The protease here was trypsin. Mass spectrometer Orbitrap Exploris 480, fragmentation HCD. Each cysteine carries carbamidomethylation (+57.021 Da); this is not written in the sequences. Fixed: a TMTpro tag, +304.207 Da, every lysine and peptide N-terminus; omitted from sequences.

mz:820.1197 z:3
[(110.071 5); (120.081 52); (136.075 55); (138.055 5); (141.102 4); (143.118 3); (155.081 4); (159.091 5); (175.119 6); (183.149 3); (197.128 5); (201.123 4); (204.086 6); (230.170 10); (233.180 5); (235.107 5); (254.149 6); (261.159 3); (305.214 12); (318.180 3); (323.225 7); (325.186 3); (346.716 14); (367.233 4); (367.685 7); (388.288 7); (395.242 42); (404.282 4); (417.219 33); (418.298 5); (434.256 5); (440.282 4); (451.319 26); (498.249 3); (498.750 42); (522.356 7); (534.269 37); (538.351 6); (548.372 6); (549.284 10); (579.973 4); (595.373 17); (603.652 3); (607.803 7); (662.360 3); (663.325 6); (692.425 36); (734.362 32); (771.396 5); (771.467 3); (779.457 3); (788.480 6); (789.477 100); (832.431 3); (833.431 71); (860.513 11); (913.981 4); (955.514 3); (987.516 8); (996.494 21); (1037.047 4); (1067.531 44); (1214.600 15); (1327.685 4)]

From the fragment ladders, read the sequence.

Precursor m/z = 820.1197, charge = 3+, neutral mass = 2457.337 Da.

From the C-terminus, the y series, with water plus one proton (19.018) as its origin:
y1 451.319: +432.301 = K(+304.21)
y2 538.351: +87.032 = S
y3 595.373: +57.022 = G
y4 692.425: +97.052 = P
y5 789.477: +97.052 = P
y6 860.513: +71.036 = A
Delta (MH+ - last y): 1597.83 = an unassigned stretch

b series, N-terminal residue first, counted from a proton (1.007):
b1 434.256: +433.249 = E with the terminal +304.21
b2 549.284: +115.028 = a mass that would fit D
b3 663.325: +114.041 = N
b4 734.362: +71.037 = A
b5 833.431: +99.069 = V
b6 996.494: +163.063 = Y
b7 1067.531: +71.037 = A
b8 1214.600: +147.069 = F
b9 1327.685: +113.085 = L/I

From b 1327.685, y 860.513 and the neutral mass: 271.15 = an unassigned stretch

Partial sequence: E[115.028 Da]NAVYAFL[271.15 Da]APPGSK. Any L could be I.

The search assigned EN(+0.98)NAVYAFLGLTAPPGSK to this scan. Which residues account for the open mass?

Gap 115.028 -> N(+0.98) (115.027)
Gap 271.15 -> GLT (271.153)
The peptide's calculated mass is 2457.340 Da.

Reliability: very likely
Peak assignments: Imm-F = 120.081; Imm-Y = 136.075; PG internal = 155.081; YA internal = 235.107; FL internal = 261.159; intact tag = 305.214; FLG internal = 318.180; y4++ = 346.716; y5++ = 395.242; b1 = 434.256; y1 = 451.319; y2 = 538.351; b2 = 549.284; y3 = 595.373; b3 = 663.325; y4 = 692.425; b4 = 734.362; y5-H2O = 771.467; y5 = 789.477; b5 = 833.431; y6 = 860.513; b6 = 996.494; b7 = 1067.531; b8 = 1214.600; b9 = 1327.685